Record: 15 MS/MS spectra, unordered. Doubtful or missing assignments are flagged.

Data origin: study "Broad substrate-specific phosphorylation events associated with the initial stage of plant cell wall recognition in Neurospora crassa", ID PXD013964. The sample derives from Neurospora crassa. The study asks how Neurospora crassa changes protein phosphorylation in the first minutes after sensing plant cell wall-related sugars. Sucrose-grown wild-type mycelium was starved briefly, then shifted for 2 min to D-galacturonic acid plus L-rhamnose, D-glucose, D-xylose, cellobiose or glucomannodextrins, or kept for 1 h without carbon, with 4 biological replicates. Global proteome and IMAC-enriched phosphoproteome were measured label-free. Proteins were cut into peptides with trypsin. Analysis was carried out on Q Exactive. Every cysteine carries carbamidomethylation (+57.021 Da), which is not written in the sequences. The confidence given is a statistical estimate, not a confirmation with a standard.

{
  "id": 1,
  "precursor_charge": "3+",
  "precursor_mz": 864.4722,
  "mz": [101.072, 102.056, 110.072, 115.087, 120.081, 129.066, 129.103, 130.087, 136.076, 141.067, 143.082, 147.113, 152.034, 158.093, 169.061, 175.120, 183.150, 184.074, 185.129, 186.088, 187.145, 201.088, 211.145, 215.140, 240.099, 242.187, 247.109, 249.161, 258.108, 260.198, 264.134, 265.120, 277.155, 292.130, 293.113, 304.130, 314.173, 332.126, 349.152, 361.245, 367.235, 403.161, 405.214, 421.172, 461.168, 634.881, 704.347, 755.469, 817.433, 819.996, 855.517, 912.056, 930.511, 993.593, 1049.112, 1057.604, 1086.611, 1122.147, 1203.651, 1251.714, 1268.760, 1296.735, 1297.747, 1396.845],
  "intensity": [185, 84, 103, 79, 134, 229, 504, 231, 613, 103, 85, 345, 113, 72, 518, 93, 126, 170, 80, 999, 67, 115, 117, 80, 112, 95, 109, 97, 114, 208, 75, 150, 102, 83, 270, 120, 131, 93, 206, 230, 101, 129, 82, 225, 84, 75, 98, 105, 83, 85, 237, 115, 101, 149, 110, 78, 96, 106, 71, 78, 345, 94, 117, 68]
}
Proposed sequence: GQYEQYLAELKPLREELGITLK
How sure: almost certain, 99%
Calculated mass: 2590.4007 Da
Cleavages seen: 13 of 21
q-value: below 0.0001
Annotated peaks: b2 = 186.09, immonium Y = 136.08, b2-NH3 = 169.06, y1-H2O = 129.10, y1 = 147.11, y11 = 1268.76, internal YE = 293.11, y15^2+ = 855.52, y1-NH3 = 130.09, y3 = 361.25, internal QYE = 421.17, y2 = 260.20, b3 = 349.15, immonium Q = 101.07, internal YE-CO = 265.12, y17^2+ = 993.59, internal LAE = 314.17, internal QYE-H2O = 403.16, internal PL-CO = 183.15, internal PL = 211.15, y16^2+ = 912.06, internal AE = 201.09, internal EQ = 258.11, internal EQ-H2O = 240.10, y18-NH3^2+ = 1049.11, y19^2+ = 1122.15, y13^2+ = 755.47, internal YL = 277.16, internal YL-CO = 249.16, y2-H2O = 242.19, b3-NH3 = 332.13, y14^2+ = 820.00, b4-NH3 = 461.17, immonium E = 102.06, internal QY = 292.13, internal QYL = 405.21, internal LA = 185.13, internal IT = 215.14, y11-NH3 = 1251.71, y18^2+ = 1057.60, internal QY-CO = 264.13, y11^2+ = 634.88, a2 = 158.09, y20^2+ = 1203.65, y12 = 1396.85, internal IT-CO = 187.15

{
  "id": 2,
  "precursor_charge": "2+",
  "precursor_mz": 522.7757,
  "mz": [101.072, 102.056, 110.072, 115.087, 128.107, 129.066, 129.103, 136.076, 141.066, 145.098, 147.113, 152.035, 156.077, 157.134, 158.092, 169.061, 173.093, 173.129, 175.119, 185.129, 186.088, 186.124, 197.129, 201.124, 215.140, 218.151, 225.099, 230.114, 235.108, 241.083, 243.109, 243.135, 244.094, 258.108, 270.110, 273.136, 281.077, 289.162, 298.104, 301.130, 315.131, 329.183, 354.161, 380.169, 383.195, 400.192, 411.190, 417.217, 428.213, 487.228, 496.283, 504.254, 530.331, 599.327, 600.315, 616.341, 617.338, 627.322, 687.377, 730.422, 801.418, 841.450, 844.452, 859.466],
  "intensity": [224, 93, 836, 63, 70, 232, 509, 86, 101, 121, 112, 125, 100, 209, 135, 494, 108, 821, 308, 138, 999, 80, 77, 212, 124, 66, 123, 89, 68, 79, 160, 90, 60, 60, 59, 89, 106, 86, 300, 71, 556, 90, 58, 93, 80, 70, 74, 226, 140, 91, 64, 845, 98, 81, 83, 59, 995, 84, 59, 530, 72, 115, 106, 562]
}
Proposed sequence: GQEILSGGQR
How sure: almost certain, 99%
Calculated mass: 1043.5360 Da
Cleavages seen: 6 of 9
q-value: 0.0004
Annotated peaks: b2 = 186.09, y6 = 617.34, y5 = 504.25, internal LS-CO = 173.13, y8 = 859.47, b3 = 315.13, y7 = 730.42, b2-NH3 = 169.06, y1 = 175.12, b3-NH3 = 298.10, y4 = 417.22, immonium Q = 101.07, internal LS = 201.12, internal GGQ = 243.11, b4 = 428.21, a2 = 158.09, internal EI-CO = 215.14, y8-H2O = 841.45, immonium E = 102.06, y5-NH3 = 487.23, internal EI = 243.14, internal QE-CO = 230.11, y6-NH3 = 600.32, y6-H2O = 599.33, b4-NH3 = 411.19, y4-NH3 = 400.19, internal QE = 258.11

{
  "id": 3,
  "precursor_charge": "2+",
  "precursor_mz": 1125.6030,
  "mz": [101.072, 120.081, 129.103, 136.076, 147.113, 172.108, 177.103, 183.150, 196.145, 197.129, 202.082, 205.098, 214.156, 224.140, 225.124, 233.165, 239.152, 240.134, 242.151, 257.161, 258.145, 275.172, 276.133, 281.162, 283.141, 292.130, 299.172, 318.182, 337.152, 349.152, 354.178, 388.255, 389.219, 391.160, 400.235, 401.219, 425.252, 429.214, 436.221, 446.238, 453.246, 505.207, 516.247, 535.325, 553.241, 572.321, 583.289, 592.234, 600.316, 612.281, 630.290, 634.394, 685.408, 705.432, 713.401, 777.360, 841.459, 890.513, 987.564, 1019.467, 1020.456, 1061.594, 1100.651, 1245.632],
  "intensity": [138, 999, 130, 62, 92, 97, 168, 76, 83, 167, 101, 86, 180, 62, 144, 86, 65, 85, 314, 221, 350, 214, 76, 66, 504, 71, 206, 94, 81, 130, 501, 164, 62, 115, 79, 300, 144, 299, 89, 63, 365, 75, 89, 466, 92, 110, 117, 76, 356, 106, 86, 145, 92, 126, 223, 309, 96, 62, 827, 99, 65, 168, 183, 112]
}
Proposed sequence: QLGFSNFQDILPGQAVFIQK
How sure: almost certain, 99%
Calculated mass: 2249.1845 Da
Cleavages seen: 12 of 19
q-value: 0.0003
Annotated peaks: immonium F = 120.08, y9 = 987.56, internal PGQ = 283.14, internal PGQA = 354.18, y4 = 535.33, internal PGQAV = 453.25, internal PGQAVF = 600.32, y2-NH3 = 258.15, b2 = 242.15, b7-NH3 = 777.36, b4-NH3 = 429.21, y2-H2O = 257.16, y2 = 275.17, b3 = 299.17, y10 = 1100.65, a2 = 214.16, internal GF-CO = 177.10, y3 = 388.26, y5 = 634.39, b2-NH3 = 225.12, a1 = 101.07, y1-H2O = 129.10, internal FSN = 349.15, y6 = 705.43, internal FQD = 391.16, b11-H2O = 1245.63, internal SN = 202.08, b9-H2O = 1019.47, internal LGF = 318.18, y1 = 147.11, b5-NH3 = 516.25, internal GF = 205.10, b6-NH3 = 630.29, internal FQ = 276.13, internal NFQD = 505.21, internal GFS = 292.13, b3-H2O = 281.16, b4 = 446.24, y8 = 890.51, b2-H2O = 224.14, internal FIQ = 389.22

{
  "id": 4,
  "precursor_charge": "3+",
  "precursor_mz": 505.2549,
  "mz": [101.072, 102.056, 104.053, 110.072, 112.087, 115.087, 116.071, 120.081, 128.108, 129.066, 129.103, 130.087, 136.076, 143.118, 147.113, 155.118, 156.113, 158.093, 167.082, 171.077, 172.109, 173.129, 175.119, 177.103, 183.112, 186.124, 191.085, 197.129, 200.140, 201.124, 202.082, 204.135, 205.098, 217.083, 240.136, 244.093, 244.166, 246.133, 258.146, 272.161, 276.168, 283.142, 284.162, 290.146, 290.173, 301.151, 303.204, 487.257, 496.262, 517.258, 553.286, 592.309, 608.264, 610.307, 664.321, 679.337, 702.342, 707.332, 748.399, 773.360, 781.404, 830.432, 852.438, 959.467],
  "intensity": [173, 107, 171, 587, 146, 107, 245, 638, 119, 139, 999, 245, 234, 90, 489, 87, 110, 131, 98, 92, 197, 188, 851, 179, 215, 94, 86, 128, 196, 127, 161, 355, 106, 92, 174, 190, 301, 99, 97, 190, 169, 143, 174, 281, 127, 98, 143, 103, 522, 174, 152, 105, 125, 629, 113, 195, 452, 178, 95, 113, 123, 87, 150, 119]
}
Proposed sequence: QVGFASSNIGGPSHR
How sure: highly likely, 90%
Calculated mass: 1512.7433 Da
Cleavages seen: 4 of 14
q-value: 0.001
Annotated peaks: y1 = 175.12, immonium F = 120.08, y6 = 610.31, immonium H = 110.07, y4 = 496.26, a2 = 200.14, a1 = 101.07, y5 = 553.29, immonium R-NH3 = 112.09, y1-NH3 = 158.09, b8-H2O = 773.36

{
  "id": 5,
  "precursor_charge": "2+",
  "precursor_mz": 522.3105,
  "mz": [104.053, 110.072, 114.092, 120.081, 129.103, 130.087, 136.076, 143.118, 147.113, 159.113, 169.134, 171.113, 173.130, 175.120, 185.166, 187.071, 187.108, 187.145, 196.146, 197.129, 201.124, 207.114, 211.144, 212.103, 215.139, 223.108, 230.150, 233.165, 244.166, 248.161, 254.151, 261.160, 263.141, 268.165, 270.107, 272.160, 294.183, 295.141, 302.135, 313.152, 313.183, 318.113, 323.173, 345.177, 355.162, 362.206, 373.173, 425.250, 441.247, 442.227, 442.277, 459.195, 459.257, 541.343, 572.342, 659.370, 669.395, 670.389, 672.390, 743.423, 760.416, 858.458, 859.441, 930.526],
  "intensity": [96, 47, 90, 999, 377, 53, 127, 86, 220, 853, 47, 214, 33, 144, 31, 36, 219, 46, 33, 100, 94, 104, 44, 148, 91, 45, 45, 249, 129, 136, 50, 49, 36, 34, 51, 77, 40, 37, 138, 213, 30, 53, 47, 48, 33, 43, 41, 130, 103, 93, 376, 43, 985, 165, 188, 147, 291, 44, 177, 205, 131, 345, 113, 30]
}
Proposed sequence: LGLTSLPNTK
How sure: almost certain, 99%
Calculated mass: 1042.6023 Da
Cleavages seen: 9 of 9
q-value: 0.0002
Annotated peaks: y4 = 459.26, y1-H2O = 129.10, y1 = 147.11, b2 = 171.11, internal PNT = 313.15, y5 = 572.34, y6 = 659.37, y2 = 248.16, y7 = 760.42, y4-H2O = 441.25, y4-NH3 = 442.23, a2 = 143.12, internal GLT = 272.16, y1-NH3 = 130.09, internal GLT-H2O = 254.15, y3-NH3 = 345.18, y2-H2O = 230.15, y3 = 362.21, internal PNT-H2O = 295.14, y9 = 930.53

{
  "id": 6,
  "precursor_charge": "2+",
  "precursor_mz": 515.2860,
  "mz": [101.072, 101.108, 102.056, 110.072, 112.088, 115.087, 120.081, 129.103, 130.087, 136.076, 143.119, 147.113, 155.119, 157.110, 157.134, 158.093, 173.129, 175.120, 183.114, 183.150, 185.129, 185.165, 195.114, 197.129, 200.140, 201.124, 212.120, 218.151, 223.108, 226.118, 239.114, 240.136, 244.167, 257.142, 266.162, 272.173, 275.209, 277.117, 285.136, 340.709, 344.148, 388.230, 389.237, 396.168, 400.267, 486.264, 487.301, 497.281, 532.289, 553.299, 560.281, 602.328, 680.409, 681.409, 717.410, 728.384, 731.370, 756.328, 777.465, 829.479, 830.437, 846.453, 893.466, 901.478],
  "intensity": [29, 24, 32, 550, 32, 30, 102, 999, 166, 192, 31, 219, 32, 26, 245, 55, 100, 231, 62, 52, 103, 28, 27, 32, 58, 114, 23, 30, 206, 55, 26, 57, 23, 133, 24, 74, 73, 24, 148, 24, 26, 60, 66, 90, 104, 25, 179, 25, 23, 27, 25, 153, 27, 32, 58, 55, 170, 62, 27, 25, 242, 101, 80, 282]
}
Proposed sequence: KAVEDVVGGR
How sure: almost certain, 99%
Calculated mass: 1028.5615 Da
Cleavages seen: 7 of 9
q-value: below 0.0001
Annotated peaks: y9 = 901.48, y8 = 830.44, y1 = 175.12, y5 = 487.30, y7 = 731.37, y6 = 602.33, b2-NH3 = 183.11, y4 = 388.23, b2 = 200.14, y1-NH3 = 158.09, immonium E = 102.06, immonium R-NH3 = 112.09, internal VED = 344.15, y1-H2O = 157.11, a1 = 101.11

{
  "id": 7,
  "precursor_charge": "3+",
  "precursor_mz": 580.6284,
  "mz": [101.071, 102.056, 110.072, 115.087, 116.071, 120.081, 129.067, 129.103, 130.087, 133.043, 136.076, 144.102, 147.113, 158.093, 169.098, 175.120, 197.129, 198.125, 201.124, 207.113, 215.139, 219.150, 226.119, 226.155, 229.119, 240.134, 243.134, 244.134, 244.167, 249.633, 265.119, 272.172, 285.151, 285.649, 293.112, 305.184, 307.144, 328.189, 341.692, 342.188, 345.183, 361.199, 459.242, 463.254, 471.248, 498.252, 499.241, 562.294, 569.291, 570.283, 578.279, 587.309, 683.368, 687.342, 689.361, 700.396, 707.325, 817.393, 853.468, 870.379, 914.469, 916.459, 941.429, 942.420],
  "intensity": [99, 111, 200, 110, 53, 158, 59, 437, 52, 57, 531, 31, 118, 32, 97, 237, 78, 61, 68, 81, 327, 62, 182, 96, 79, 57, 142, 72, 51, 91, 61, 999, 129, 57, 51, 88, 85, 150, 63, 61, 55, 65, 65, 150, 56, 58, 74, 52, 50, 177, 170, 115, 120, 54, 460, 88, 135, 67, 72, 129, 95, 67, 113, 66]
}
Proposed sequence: QIHHALVAYEDGTGTK
How sure: almost certain, 99%
Calculated mass: 1738.8638 Da
Cleavages seen: 9 of 15
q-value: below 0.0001
Annotated peaks: immonium Y = 136.08, y1-H2O = 129.10, immonium H = 110.07, b5-NH3 = 570.28, y6 = 578.28, y5 = 463.25, y7 = 707.33, b5-H2O^2+ = 285.15, y8 = 870.38, b6-NH3 = 683.37, y1 = 147.11, b5 = 587.31, y9 = 941.43, immonium E = 102.06, a1 = 101.07, b4-H2O^2+ = 249.63, b6 = 700.40, y3 = 305.18, b4-NH3 = 499.24, b8-NH3 = 853.47, b3-H2O = 361.20, b6-H2O^2+ = 341.69, b6-NH3^2+ = 342.19, b5-NH3^2+ = 285.65, y2-NH3^2+ = 116.07, y1-NH3 = 130.09, b5-H2O = 569.29

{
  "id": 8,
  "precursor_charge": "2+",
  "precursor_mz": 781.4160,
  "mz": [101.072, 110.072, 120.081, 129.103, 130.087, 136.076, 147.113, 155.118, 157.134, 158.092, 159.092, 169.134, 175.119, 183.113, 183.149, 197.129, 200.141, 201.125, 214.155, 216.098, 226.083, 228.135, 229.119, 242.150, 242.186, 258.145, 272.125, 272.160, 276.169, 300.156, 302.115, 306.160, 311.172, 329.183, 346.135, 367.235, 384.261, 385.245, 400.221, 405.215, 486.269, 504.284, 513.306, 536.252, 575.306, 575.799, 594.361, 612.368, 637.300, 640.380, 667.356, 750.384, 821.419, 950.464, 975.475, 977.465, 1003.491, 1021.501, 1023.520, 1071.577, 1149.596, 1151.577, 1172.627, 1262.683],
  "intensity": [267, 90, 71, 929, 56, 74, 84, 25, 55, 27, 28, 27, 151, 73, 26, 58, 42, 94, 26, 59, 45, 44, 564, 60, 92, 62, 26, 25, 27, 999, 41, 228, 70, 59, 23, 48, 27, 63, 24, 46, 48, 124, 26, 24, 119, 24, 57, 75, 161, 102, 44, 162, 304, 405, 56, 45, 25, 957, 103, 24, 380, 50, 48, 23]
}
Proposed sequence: IDALKAEAITTEMR
How sure: almost certain, 99%
Calculated mass: 1560.8181 Da
Cleavages seen: 11 of 13
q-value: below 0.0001
Annotated peaks: b3 = 300.16, y9 = 1021.50, b2 = 229.12, y8 = 950.46, y10 = 1149.60, y7 = 821.42, y2 = 306.16, y6 = 750.38, y5 = 637.30, y1 = 175.12, y10^2+ = 575.31, a2 = 201.13, internal LK = 242.19, b6 = 612.37, internal KAE-H2O = 311.17, internal KAE = 329.18, b6-H2O = 594.36, y12^2+ = 667.36, internal KA = 200.14, y1-NH3 = 158.09, internal ALKA = 384.26, internal AEA = 272.13, y9-H2O = 1003.49, a3 = 272.16, y4 = 536.25, internal KAEA = 400.22, y11 = 1262.68

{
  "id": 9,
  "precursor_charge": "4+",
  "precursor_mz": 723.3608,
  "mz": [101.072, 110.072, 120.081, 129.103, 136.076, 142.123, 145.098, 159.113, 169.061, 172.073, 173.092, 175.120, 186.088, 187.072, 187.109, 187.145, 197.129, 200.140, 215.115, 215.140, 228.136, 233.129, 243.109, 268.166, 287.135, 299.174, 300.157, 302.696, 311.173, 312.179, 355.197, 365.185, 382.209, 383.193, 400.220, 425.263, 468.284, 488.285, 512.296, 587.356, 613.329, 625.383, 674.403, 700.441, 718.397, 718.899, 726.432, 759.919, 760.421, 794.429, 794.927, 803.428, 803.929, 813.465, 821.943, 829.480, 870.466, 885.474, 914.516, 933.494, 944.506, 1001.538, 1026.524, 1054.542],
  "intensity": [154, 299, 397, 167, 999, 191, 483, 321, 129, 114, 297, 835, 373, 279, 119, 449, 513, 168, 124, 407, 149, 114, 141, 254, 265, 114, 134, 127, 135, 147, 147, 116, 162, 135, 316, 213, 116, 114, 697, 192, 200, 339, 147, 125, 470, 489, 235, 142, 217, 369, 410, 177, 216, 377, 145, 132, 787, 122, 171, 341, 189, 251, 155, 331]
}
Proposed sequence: LTANLTAGGGAGS(+79.97)PPRQPYSTSTISLHR
How sure: almost certain, 98%
Calculated mass: 2889.4134 Da
Cleavages seen: 13 of 27
Annotated peaks: immonium Y = 136.08, y1 = 175.12, y15^2+ = 870.47, y4 = 512.30, b2-H2O = 197.13, internal TA-CO = 145.10, a2 = 187.15, b2 = 215.14, y7 = 813.47, internal AN = 186.09, y17-H3PO4^2+ = 933.49, y5 = 625.38, y21-H3PO4^2+ = 1054.54, b4 = 400.22, immonium H = 110.07, internal TA = 173.09, internal TAN = 287.14, b3-H2O = 268.17, y9 = 1001.54, y6 = 726.43, y3 = 425.26, y8 = 914.52, internal NL-CO = 200.14, b4-H2O = 382.21, immonium Q = 101.07, internal NL = 228.14, y2 = 312.18, y14^2+ = 821.94, internal AGGG = 243.11, b4-NH3 = 383.19, internal ANL = 299.17, internal GGG = 172.07

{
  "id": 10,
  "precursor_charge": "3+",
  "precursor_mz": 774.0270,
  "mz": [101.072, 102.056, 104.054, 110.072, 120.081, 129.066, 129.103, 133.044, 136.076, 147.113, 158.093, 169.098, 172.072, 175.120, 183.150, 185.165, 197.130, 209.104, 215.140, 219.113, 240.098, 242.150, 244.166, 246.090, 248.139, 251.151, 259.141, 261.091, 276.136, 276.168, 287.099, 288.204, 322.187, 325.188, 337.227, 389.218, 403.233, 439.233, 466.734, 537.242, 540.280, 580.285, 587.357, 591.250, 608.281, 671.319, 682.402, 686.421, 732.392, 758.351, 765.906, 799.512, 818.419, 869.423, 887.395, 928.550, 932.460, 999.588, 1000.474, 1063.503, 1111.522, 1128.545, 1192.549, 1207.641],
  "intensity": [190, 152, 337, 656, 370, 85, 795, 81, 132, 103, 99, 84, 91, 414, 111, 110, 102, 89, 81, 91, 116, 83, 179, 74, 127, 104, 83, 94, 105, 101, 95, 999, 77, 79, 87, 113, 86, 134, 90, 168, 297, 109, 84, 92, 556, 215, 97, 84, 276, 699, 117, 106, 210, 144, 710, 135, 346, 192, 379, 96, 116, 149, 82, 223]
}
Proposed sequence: NGDIHAPINMEQLESMTYTR
How sure: almost certain, 99%
Calculated mass: 2319.0624 Da
Cleavages seen: 16 of 19
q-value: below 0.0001
Annotated peaks: y7 = 887.40, y6 = 758.35, immonium H = 110.07, b6 = 608.28, y1 = 175.12, y8 = 1000.47, b9 = 932.46, immonium M = 104.05, y4 = 540.28, y5 = 671.32, b8 = 818.42, immonium Q = 101.07, b5 = 537.24, immonium E = 102.06, y9 = 1128.55, y3 = 439.23, immonium Y = 136.08, y9-NH3 = 1111.52, a6 = 580.29, internal IH = 251.15, y2 = 276.17, y1-NH3 = 158.09, b10 = 1063.50, b3 = 287.10, internal ME = 261.09, b6-NH3 = 591.25, b2 = 172.07, b9^2+ = 466.73, internal HA = 209.10, internal AP = 169.10, internal QL = 242.15, y2-NH3 = 259.14, b11 = 1192.55, internal PIN = 325.19, internal IHA = 322.19, internal NM = 246.09

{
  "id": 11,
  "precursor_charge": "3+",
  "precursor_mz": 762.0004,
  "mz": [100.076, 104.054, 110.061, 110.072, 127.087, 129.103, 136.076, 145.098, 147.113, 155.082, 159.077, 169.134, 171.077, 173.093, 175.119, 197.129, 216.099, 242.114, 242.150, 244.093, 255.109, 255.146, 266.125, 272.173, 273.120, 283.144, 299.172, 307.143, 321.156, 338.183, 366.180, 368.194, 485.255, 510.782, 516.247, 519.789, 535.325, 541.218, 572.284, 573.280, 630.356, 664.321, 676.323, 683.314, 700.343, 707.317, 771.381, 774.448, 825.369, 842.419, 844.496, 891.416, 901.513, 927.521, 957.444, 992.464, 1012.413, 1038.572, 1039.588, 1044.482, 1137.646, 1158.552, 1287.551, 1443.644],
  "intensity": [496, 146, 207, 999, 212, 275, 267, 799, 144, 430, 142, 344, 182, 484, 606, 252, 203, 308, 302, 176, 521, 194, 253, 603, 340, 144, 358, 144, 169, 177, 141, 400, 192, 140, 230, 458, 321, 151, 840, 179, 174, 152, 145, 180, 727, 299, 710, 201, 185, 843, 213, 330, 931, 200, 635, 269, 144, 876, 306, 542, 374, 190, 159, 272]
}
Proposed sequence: ATSGMGAHQGVNESDAAQSFYR
How sure: highly likely, 90%
Calculated mass: 2282.9975 Da
Cleavages seen: 12 of 21
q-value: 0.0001
Annotated peaks: immonium H = 110.07, y7 = 842.42, y4 = 572.28, a2 = 145.10, y5 = 700.34, y6 = 771.38, y8 = 957.44, y1 = 175.12, y9 = 1044.48, b2 = 173.09, b2-H2O = 155.08, b3-H2O = 242.11, y13 = 1443.64, immonium Y = 136.08, internal HQ = 266.13, internal QS = 216.10, y3 = 485.26, y5-NH3 = 683.31, y2 = 338.18, internal NE = 244.09, y2-NH3 = 321.16, y11 = 1287.55, immonium M = 104.05

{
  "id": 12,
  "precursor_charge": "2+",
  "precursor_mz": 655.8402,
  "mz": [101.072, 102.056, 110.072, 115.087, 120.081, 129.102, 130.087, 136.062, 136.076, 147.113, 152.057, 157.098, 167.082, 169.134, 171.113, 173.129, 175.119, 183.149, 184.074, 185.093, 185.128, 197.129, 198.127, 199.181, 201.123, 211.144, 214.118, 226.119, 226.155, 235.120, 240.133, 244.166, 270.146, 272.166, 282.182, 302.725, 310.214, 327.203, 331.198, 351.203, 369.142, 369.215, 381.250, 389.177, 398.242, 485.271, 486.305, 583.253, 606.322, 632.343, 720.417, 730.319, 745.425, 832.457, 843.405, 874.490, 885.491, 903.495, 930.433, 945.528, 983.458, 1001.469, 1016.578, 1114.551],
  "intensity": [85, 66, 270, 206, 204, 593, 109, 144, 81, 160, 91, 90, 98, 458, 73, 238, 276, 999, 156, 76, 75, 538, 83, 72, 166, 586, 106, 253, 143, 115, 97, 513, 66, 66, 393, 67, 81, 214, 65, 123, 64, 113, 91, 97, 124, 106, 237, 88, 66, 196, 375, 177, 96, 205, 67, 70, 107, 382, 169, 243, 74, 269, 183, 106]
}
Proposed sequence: VPLASIFSAT(+79.97)PK
How sure: highly likely, 95%
Calculated mass: 1309.6683 Da
Cleavages seen: 8 of 11
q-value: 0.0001
Annotated peaks: y1-H2O = 129.10, b2 = 197.13, y2 = 244.17, a2 = 169.13, internal PLA = 282.18, y9-H3PO4 = 903.50, y9 = 1001.47, y3-H3PO4 = 327.20, y8-H3PO4 = 832.46, immonium F = 120.08, y6-H3PO4 = 632.34, y10-H3PO4 = 1016.58, y6 = 730.32, y8 = 930.43, y1 = 147.11, y2-H2O = 226.16, y4-H3PO4 = 398.24, internal PLAS = 369.22, y1-NH3 = 130.09, y10 = 1114.55, y5-H3PO4 = 485.27, y7-H3PO4 = 745.43, b4 = 381.25, y5 = 583.25, b3 = 310.21, y9-H2O = 983.46, y7 = 843.41

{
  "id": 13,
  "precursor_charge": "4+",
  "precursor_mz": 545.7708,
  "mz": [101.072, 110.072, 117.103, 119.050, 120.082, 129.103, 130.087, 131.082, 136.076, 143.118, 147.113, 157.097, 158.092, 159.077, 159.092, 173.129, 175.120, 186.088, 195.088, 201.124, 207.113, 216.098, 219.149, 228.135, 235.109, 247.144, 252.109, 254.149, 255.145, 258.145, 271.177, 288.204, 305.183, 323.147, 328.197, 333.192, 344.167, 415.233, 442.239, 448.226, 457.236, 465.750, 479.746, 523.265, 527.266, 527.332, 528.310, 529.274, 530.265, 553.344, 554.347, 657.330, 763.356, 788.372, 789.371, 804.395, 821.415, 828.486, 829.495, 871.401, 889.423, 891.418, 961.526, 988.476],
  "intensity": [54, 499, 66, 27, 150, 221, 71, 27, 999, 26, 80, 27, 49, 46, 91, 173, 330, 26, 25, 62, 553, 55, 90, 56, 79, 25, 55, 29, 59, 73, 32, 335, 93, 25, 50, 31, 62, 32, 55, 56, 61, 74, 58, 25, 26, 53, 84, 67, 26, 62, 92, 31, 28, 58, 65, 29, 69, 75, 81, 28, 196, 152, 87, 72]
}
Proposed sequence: AYGTLNHLNAHVTMQSHGTK
How sure: highly likely, 90%
Calculated mass: 2179.0593 Da
Cleavages seen: 9 of 19
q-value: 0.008
Annotated peaks: immonium Y = 136.08, a2 = 207.11, immonium H = 110.07, y1-H2O = 129.10, y8 = 889.42, internal VT-CO = 173.13, y3 = 305.18, y1 = 147.11, b2 = 235.11, y9 = 988.48, y1-NH3 = 130.09, y5 = 529.27, internal VT = 201.12, y7 = 788.37, internal LN = 228.14, internal QS = 216.10, internal NH = 252.11, y4 = 442.24, immonium Q = 101.07, internal NA-CO = 158.09, internal GT = 159.08, y6 = 657.33, y8-H2O = 871.40, internal GT-CO = 131.08, internal NA = 186.09, internal NAH = 323.15, internal HG = 195.09

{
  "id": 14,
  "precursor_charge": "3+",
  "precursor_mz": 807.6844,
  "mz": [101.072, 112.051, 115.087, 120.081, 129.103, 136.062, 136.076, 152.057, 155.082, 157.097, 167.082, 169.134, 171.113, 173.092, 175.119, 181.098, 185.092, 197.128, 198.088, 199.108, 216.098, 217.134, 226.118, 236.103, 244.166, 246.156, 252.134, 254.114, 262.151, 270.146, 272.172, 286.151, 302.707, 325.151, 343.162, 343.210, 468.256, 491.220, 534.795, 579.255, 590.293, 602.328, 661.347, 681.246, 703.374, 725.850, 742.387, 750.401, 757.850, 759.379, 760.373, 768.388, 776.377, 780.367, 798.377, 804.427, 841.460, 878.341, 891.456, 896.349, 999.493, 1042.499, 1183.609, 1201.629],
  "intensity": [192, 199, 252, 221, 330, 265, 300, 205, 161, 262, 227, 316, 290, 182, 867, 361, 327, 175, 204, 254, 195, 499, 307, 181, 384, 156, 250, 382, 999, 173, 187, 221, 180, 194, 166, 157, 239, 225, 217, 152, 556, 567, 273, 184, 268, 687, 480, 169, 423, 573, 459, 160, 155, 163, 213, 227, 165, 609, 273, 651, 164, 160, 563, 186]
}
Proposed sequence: RET(+79.97)VDTNPFPSSAVAS(+79.97)PTTAGR
How sure: more likely than not, 80%
Could also be: RETVDT(+79.97)NPFPSSAVAS(+79.97)PTTAGR (less likely, 5%)
Annotated peaks (best match): y1 = 175.12, b7 = 896.35, b7-H2O = 878.34, y6 = 602.33, y13-H3PO4 = 1183.61, y8-H3PO4 = 742.39, b4-H3PO4 = 468.26, immonium F = 120.08, b2 = 286.15, b7-H3PO4 = 798.38, internal PSSA = 343.16, y9-H3PO4 = 841.46, b9-H3PO4 = 1042.50

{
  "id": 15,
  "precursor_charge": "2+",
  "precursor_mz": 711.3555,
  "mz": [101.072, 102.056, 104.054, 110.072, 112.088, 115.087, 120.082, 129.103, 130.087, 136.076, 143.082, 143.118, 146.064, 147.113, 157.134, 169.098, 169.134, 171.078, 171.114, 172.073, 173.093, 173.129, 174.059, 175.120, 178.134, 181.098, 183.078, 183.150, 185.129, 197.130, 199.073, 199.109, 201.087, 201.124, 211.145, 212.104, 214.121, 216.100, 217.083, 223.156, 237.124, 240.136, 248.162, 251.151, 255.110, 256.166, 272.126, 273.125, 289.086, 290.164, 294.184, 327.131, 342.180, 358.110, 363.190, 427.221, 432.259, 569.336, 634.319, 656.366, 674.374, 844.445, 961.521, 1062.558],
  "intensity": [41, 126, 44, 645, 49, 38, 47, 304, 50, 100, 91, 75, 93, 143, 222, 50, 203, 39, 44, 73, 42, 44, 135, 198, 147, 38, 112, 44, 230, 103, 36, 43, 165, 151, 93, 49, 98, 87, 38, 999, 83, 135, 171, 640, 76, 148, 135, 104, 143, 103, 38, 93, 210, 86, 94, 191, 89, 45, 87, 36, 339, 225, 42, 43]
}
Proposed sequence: NGTSTSSLPTIDTK
How sure: highly likely, 90%
Calculated mass: 1420.7046 Da
Cleavages seen: 7 of 13
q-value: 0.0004
Annotated peaks: y6 = 674.37, y1-H2O = 129.10, y2 = 248.16, y1 = 147.11, y3 = 363.19, b3-H2O = 255.11, b2 = 172.07, y1-NH3 = 130.09, y10 = 1062.56, y9 = 961.52, y6-H2O = 656.37